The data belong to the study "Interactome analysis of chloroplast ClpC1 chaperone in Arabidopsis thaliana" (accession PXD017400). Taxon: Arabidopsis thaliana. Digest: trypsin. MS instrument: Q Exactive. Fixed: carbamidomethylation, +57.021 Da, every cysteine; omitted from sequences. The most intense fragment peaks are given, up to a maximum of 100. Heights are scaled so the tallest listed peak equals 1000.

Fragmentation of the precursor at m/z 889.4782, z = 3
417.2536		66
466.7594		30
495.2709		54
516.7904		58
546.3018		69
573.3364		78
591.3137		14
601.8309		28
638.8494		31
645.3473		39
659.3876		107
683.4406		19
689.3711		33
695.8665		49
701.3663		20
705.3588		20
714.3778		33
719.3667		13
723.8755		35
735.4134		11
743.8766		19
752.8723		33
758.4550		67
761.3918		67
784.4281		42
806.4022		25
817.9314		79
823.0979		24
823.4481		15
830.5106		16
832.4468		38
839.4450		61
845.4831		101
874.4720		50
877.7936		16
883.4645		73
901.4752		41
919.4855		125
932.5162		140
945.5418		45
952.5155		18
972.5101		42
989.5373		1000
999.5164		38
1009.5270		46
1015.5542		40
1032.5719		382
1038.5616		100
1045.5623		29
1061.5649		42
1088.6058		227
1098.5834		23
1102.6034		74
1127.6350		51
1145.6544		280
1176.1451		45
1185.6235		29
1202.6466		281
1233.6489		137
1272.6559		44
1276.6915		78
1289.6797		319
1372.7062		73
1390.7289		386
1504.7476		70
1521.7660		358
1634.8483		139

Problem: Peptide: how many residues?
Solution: The peptide has 25 residues.

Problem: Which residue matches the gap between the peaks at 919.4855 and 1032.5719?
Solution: Measured gap 113.0864 versus residue mass 113.0841: a match to leucine or isoleucine (L/I).

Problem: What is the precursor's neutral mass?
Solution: 2665.413 Da; that is (m/z − 1.00728) times 3.

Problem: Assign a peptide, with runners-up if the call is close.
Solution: TVDFKNTLLIMTSNVGSSVIEKGGR
Match confidence: 0.99
Close rivals: none found

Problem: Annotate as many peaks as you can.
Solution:
417.2536 y4
466.7594 y9++
495.2709 y10++
516.7904 b9++
546.3018 y5
573.3364 b10++
591.3137 b5
601.8309 y12++
638.8494 b11++
645.3473 y13++
659.3876 y6
689.3711 b12++
695.8665 y14++
705.3588 b6
723.8755 b13-H2O++
752.8723 y15-NH3++
758.4550 y7
761.3918 y15++
784.4281 y22+++
806.4022 b7
817.9314 y16++
839.4450 b15++
845.4831 y8
874.4720 y17++
883.4645 parent-H2O+++
901.4752 b8-H2O
919.4855 b8
932.5162 y9
972.5101 y10-NH3
989.5373 y10
1015.5542 b9-NH3
1032.5719 b9
1038.5616 y20++
1088.6058 y11
1102.6034 y21++
1127.6350 b10-H2O
1145.6544 b10
1176.1451 y22++
1185.6235 y12-NH3
1202.6466 y12
1233.6489 y23++
1272.6559 y13-NH3
1276.6915 b11
1289.6797 y13
1372.7062 y14-H2O
1390.7289 y14
1504.7476 y15-NH3
1521.7660 y15
1634.8483 y16